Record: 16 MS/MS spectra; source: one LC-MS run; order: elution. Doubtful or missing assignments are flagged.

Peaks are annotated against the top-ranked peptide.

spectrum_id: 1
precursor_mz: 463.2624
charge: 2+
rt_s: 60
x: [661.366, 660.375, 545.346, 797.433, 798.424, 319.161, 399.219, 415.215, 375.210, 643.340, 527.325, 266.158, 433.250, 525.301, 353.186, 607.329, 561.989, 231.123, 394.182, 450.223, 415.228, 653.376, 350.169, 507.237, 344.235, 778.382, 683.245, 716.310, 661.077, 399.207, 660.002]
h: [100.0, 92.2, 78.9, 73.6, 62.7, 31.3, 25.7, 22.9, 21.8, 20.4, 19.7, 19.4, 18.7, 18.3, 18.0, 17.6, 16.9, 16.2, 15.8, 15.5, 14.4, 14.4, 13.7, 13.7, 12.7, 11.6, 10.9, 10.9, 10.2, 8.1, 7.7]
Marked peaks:
545.346 → y5
660.375 → y6
797.433 → y7
399.219 → y7++
266.158 → b2
415.228 → y4-NH3
527.325 → y5-H2O
643.340 → y6-NH3
Possible peptides:
* KHDLTGVR, probability 0.90
Precursor mass error: -4.2 ppm
Explained intensity: 41%
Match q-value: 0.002

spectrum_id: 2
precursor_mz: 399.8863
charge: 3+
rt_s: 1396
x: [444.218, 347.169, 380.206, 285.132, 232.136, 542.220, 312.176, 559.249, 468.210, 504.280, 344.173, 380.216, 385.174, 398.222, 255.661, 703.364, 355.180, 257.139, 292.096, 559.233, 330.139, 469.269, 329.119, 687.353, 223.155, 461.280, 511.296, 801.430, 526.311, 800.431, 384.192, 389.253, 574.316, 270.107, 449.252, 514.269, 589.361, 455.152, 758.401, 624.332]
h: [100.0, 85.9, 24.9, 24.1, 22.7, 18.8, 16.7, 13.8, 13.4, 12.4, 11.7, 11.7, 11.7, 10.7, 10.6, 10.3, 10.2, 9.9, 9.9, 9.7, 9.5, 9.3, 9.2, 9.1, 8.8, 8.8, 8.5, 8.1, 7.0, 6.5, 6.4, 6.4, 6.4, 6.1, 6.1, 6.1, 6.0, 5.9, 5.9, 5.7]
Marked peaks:
232.136 → y2
347.169 → y3
444.218 → y4
559.249 → y5
687.353 → y6
344.173 → y6++
800.431 → y7
398.222 → b3
511.296 → b4
330.139 → y3-NH3
542.220 → y5-NH3
380.206 → b3-H2O
223.155 → a2
270.107 → int(PDG)
504.280 → int(FIKD)
Possible peptides:
* LHFIKDPDGR, probability 0.99
Precursor mass error: +5.7 ppm
Explained intensity: 60%
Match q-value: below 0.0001

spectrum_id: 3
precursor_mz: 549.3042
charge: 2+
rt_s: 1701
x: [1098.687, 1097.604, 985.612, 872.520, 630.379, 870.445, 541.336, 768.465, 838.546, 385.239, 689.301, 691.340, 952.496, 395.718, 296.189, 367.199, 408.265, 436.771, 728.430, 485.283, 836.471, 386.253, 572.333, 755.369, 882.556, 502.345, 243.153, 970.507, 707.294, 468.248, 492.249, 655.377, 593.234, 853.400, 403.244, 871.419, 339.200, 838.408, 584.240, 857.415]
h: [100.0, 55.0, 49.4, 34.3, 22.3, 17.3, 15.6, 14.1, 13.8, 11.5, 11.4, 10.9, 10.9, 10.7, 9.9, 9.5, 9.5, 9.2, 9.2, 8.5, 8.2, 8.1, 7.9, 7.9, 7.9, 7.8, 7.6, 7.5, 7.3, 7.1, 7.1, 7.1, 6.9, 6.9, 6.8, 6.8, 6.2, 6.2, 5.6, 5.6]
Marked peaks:
870.445 → y7
691.340 → b6
838.408 → b7
853.400 → y7-NH3
952.496 → y8-NH3
339.200 → b3-NH3
1097.604 → precursor
Possible peptides:
* KVQGDYFIK, probability 0.90
Precursor mass error: +2.0 ppm
Explained intensity: 20%
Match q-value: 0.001
Species: Flavobacterium johnsoniae

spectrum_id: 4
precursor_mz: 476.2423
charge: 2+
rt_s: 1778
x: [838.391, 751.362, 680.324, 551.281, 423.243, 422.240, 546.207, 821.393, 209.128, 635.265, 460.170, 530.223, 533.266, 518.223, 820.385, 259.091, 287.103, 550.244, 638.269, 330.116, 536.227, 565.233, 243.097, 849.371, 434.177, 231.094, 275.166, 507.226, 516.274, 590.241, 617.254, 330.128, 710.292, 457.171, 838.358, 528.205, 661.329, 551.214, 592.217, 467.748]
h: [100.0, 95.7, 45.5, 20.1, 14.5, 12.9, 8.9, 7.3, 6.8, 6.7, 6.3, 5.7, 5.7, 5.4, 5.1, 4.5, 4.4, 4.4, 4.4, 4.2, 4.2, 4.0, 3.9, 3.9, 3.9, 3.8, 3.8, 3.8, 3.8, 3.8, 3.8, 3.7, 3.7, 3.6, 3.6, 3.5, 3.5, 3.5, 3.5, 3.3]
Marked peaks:
422.240 → y4
551.281 → y5
680.324 → y6
751.362 → y7
838.391 → y8
533.266 → y5-H2O
820.385 → y8-H2O
259.091 → int(EE)
330.128 → int(AEE)
Possible peptides:
* ISAEEFAGK, probability 0.99
Precursor mass error: -0.9 ppm
Explained intensity: 66%
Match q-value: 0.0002

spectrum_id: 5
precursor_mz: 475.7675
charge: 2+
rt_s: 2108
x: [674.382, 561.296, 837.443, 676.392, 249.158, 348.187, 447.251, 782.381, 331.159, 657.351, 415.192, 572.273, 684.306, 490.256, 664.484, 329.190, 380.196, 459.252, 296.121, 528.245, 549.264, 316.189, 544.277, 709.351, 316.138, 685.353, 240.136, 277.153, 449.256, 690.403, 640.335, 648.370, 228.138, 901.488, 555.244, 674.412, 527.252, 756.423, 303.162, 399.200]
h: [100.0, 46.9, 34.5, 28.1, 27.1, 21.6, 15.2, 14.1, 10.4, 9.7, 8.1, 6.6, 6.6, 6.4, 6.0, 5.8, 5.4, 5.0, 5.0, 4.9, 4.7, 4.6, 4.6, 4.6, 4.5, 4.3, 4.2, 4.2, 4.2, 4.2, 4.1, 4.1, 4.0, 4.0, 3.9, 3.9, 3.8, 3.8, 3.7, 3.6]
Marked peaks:
348.187 → y3
447.251 → y4
561.296 → y5
674.382 → y6
837.443 → y7
277.153 → b2
331.159 → y3-NH3
544.277 → y5-NH3
657.351 → y6-NH3
249.158 → a2
415.192 → int(NVNS)
Possible peptides:
* LYLNVNSK, probability 0.99
Precursor mass error: -3.0 ppm
Explained intensity: 63%
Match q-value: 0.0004

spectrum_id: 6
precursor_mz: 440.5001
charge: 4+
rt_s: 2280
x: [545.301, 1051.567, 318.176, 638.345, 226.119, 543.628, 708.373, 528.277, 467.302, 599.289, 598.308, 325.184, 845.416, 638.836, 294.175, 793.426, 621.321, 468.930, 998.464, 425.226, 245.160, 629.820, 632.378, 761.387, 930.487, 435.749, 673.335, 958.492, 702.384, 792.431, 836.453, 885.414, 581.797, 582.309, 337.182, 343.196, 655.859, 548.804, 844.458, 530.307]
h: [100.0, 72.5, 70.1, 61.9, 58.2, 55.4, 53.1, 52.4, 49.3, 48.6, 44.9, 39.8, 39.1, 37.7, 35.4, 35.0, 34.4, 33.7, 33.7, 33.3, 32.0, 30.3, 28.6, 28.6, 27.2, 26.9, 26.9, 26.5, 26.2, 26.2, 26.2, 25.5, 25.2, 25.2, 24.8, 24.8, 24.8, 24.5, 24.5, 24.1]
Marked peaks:
318.176 → y3
545.301 → y5
708.373 → y6
836.453 → y7
638.345 → y11++
702.384 → y12++
528.277 → y5-NH3
629.820 → y11-NH3++
655.859 → b11-H2O++
325.184 → int(PQV)
343.196 → int(VDK)
Possible peptides:
* IEIKPQVDKYNINGK, probability 0.90
Precursor mass error: +2.1 ppm
Explained intensity: 34%
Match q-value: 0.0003
Species: Flavobacterium johnsoniae

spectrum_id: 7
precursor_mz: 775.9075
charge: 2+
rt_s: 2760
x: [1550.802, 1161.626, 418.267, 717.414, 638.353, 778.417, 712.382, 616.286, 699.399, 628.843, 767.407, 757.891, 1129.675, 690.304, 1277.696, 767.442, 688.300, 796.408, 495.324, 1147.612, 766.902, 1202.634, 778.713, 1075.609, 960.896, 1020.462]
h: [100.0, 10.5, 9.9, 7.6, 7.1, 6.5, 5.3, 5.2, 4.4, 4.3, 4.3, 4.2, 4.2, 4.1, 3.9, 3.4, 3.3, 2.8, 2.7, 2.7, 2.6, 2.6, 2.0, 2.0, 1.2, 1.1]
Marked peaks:
418.267 → y4
717.414 → y7
1161.626 → y11
1020.462 → b9
699.399 → y7-H2O
628.843 → y12-H2O++
688.300 → b6-H2O
766.902 → precursor-H2O++
767.407 → precursor-NH3++
1550.802 → precursor
Possible peptides:
* EFISNDKGELTGLK, probability 0.90
Precursor mass error: +1.1 ppm
Explained intensity: 71%
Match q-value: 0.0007
Species: Flavobacterium johnsoniae

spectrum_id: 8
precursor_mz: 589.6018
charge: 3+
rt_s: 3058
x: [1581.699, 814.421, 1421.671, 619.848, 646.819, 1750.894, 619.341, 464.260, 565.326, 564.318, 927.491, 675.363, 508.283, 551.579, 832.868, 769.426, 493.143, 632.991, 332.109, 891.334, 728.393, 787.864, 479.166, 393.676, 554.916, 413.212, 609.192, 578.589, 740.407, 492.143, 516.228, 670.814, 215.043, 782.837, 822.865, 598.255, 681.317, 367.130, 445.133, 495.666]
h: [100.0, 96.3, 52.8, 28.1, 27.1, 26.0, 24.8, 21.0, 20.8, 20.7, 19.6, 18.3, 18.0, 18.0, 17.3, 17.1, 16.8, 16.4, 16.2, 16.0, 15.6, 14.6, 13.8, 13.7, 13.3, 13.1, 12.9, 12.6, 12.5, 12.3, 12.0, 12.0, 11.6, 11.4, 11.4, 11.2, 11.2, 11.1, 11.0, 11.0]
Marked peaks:
564.318 → y4
814.421 → y6
927.491 → y7
464.260 → y7++
646.819 → y10++
1421.671 → y11
1581.699 → y12
782.837 → y12-NH3++
332.109 → int(EDS)
492.143 → int(C(cam)EDS)
Possible peptides:
* NAC(cam)EDSYISYFNKR, probability 0.90
Precursor mass error: +6.0 ppm
Explained intensity: 45%
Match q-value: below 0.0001
Species: Flavobacterium johnsoniae

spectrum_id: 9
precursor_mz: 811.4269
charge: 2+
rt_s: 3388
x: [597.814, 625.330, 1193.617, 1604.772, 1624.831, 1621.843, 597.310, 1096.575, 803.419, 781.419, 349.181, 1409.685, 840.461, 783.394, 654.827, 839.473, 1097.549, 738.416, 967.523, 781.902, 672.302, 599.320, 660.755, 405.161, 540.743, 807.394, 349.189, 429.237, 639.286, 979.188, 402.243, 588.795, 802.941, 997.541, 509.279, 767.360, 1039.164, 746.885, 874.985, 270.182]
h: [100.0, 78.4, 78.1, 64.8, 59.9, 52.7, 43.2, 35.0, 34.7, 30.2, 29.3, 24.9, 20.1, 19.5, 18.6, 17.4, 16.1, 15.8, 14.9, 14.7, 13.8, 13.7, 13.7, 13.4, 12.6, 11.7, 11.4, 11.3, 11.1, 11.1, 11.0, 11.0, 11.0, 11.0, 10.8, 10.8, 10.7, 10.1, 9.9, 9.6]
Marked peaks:
349.181 → y3
625.330 → y5
738.416 → y6
839.473 → y7
967.523 → y8
1096.575 → y9
1193.617 → y10
597.310 → y10++
654.827 → y11++
1409.685 → y12
429.237 → b4
783.394 → b7
588.795 → y10-NH3++
1621.843 → precursor
Possible peptides:
* LVTDPEQTIYISSR, probability 0.99
Precursor mass error: +2.1 ppm
Explained intensity: 45%
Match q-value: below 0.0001
Species: Flavobacterium johnsoniae

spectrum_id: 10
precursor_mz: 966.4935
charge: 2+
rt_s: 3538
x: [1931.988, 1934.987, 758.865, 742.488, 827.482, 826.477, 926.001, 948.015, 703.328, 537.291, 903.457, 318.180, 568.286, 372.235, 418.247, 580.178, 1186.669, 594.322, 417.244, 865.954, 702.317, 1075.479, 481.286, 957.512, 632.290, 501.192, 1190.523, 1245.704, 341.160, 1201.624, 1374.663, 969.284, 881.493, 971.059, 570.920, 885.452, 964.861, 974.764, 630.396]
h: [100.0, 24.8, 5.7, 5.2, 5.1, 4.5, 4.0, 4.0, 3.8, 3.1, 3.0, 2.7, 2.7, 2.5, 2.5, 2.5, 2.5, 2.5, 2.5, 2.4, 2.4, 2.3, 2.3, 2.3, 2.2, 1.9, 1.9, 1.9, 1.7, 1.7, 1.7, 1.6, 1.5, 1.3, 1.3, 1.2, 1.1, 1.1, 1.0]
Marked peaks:
318.180 → y3
417.244 → y4
742.488 → y7
702.317 → b5
1075.479 → b8
1190.523 → b9
957.512 → precursor-H2O++
1931.988 → precursor
Possible peptides:
* MYNRHEMLDIVIVNGK, probability 0.90
Precursor mass error: -1.7 ppm
Explained intensity: 55%
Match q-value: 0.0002
Species: Flavobacterium johnsoniae

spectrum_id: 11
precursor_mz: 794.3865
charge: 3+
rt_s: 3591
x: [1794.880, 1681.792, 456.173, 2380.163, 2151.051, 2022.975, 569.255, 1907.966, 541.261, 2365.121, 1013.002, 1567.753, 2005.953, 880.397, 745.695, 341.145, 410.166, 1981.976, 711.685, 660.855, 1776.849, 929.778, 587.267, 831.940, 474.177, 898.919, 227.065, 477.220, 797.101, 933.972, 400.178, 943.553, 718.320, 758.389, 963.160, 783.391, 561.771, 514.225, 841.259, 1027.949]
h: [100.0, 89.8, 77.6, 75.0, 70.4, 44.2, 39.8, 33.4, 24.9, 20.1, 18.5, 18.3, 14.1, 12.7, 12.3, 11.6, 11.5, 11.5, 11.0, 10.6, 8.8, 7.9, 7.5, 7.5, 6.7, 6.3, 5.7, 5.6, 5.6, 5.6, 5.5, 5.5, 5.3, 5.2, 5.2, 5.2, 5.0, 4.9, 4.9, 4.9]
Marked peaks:
660.855 → y11++
1567.753 → y13
1681.792 → y14
1794.880 → y15
1907.966 → y16
2022.975 → y17
2151.051 → y18
587.267 → b5
1776.849 → y15-H2O
2005.953 → y17-NH3
341.145 → b3-H2O
456.173 → b4-H2O
569.255 → b5-H2O
Possible peptides:
* ETQDLLNSC(cam)TVKLNSC(cam)LEEK, probability 0.90
Precursor mass error: +5.3 ppm
Explained intensity: 64%
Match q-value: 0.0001

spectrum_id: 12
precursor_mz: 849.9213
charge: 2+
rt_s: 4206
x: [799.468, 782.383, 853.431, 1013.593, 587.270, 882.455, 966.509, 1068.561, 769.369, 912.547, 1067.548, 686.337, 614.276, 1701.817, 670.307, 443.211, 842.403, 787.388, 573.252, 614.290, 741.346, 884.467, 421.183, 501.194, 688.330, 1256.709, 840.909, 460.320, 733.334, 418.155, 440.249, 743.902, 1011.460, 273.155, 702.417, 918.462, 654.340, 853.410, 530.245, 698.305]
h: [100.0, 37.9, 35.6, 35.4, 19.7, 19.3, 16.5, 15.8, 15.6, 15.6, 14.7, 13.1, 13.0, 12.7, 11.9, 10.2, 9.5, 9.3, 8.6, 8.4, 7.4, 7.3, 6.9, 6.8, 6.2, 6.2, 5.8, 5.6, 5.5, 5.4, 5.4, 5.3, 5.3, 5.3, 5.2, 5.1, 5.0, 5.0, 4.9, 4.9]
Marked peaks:
782.383 → y7
853.431 → y8
966.509 → y9
1067.548 → y10
418.155 → b4
733.334 → b7
501.194 → b5-H2O
614.276 → b6-H2O
840.909 → precursor-H2O++
1068.561 → y10 isotope
Possible peptides:
* TDNSTLTLAGNVSFMK, probability 0.45
* TDNSTLTIAGNVSFMK, probability 0.45
Likely interfering peptide: VLDDSGVTIPGANVTLK, 2+, precursor 849.97. Ions: b4 443.211, b5 530.245, b7 686.337, y7 702.417, y8 799.468, y9 912.547, y10 1013.593, y13 1256.709

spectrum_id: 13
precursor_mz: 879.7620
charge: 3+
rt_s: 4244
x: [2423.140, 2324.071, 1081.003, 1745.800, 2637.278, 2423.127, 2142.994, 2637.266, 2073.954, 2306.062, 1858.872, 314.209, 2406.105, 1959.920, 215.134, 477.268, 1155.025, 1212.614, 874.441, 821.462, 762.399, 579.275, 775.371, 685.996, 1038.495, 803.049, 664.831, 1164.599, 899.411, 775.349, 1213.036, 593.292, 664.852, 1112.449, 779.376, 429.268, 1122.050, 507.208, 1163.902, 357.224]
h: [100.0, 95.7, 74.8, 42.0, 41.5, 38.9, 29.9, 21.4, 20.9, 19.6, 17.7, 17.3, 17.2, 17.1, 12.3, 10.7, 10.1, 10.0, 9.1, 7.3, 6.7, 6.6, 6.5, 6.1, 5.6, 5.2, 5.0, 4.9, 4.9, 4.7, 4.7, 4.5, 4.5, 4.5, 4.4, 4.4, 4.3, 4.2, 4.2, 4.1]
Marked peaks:
821.462 → y7
1164.599 → y10
1745.800 → y15
1858.872 → y16
1959.920 → y17
1081.003 → y19++
2324.071 → y20
2423.140 → y21
314.209 → b3
477.268 → b4
2073.954 → b19
2142.994 → y19-H2O
2306.062 → y20-H2O
2406.105 → y21-NH3
2637.266 → precursor
507.208 → int(DYDI)
Possible peptides:
* TIVYSNTLSSEDYDIDGSLFNKR, probability 0.90
Precursor mass error: +1.4 ppm
Explained intensity: 70%
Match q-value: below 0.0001
Species: Flavobacterium johnsoniae

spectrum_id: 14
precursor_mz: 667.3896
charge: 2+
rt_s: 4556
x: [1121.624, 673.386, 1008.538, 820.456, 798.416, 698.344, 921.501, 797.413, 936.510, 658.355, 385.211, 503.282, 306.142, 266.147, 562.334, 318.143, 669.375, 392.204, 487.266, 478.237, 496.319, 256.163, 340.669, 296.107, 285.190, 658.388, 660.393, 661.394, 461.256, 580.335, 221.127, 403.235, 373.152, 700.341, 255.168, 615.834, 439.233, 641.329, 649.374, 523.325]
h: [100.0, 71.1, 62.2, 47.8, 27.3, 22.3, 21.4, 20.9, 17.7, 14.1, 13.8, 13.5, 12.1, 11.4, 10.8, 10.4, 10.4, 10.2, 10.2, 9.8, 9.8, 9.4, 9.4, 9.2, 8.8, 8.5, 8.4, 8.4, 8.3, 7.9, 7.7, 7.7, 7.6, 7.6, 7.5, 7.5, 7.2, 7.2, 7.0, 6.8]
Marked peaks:
503.282 → y5
673.386 → y7
820.456 → y8
921.501 → y9
461.256 → y9++
1008.538 → y10
1121.624 → y11
661.394 → b6
496.319 → b5-H2O
658.388 → precursor-H2O++
Possible peptides:
* IVLSTFGLLGEGK, probability 0.99
Precursor mass error: -0.5 ppm
Explained intensity: 52%
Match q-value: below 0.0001

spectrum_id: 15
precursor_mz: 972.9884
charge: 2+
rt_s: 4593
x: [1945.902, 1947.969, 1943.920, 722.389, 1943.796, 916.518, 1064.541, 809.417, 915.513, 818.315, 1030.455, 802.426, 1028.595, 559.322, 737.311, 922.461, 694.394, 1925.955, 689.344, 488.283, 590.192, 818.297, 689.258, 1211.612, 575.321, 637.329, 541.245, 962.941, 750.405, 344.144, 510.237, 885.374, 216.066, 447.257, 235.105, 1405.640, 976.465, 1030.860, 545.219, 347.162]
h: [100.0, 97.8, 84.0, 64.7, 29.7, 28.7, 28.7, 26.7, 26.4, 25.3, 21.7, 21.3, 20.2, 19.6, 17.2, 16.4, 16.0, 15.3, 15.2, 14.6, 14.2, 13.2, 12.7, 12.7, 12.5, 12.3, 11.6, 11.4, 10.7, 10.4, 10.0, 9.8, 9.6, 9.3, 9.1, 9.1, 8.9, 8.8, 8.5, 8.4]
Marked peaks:
689.344 → y6
802.426 → y7
915.513 → y8
1028.595 → y9
344.144 → b3
689.258 → b6
818.297 → b7
1030.455 → b9
916.518 → y8 isotope
Possible peptides:
* VEDSEEEVILLDAIENK, probability 0.90
Precursor mass error: +2.4 ppm
Explained intensity: 19%
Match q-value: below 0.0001

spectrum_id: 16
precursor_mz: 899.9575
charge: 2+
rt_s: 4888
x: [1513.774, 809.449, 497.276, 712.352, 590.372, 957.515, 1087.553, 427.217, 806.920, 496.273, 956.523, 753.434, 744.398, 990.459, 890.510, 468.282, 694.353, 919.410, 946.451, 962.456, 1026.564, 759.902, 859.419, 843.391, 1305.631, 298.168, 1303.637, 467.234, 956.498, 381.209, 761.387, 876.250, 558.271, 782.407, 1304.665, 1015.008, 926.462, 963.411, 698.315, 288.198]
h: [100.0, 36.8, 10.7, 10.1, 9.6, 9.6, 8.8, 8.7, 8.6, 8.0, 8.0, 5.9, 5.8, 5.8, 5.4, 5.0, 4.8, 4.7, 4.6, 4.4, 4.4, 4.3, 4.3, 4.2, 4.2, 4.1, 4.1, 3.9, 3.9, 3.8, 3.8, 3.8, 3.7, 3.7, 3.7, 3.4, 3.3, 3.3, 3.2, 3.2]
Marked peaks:
288.198 → y2
809.449 → y7
956.523 → y8
1087.553 → y9
1303.637 → y11
1513.774 → y13
806.920 → y14++
496.273 → b5
712.352 → b7
843.391 → b8
990.459 → b9
468.282 → a5
427.217 → int(PLSE)
Possible peptides:
* ADVPLSEMFGYVTTLR, probability 0.90
Precursor mass error: +1.8 ppm
Explained intensity: 62%
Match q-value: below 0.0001
Species: Flavobacterium johnsoniae

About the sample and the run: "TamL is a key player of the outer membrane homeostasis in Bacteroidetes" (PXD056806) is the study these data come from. The analysed material came from Flavobacterium johnsoniae. Outer membrane or OMV proteins digested by FASP with trypsin; nanoLC (C18 Aurora 25 cm, 60 min gradient) on timsTOF Pro with DDA-PASEF. The sample: medium: CYE medium. Protease used: trypsin. Instrument: timsTOF Pro.